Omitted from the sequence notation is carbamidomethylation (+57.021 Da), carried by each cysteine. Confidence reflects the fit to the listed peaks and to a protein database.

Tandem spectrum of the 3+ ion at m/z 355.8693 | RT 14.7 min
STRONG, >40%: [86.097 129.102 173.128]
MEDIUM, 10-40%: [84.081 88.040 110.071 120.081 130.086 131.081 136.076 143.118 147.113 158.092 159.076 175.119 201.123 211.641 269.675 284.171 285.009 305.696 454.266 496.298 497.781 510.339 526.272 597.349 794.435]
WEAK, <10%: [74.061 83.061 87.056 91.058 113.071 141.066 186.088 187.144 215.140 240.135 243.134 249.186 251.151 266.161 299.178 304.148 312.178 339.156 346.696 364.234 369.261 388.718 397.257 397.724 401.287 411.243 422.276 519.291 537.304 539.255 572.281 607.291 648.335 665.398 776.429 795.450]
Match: ASIEKDFKK [confident, 99%]
PTMs: none | Formula: C48H80N12O15 | Calculated mass: 1064.5866 Da | Mass error: -0.5 ppm | Matched intensity: 41% | Protein match: 60S ribosomal protein L3 (A0A7M7HF12) | Residues: 131-139 | Taxon: Nasonia vitripennis
Ion assignments: y1(2+) at 74.061; imm. K-17 at 84.081; imm. L/I at 86.097; imm. D at 88.040; imm. F at 120.081; y1-18 at 129.102; y1-17 at 130.086; a2 at 131.081; b2-18 at 141.066; y1 at 147.113; b2 at 159.076; y3(2+) at 211.641; y6-18(2+) at 388.718; y6(2+) at 397.724; y3 at 422.276; y7(2+) at 454.266; y8(2+) at 497.781; y4-18 at 519.291; y4 at 537.304; y5 at 665.398; y6-18 at 776.429; y6 at 794.435

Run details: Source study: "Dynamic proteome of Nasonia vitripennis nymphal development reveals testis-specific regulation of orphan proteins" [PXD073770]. Material from Nasonia vitripennis was analysed. Proteolysis was carried out with trypsin. Spectra from Q Exactive HF.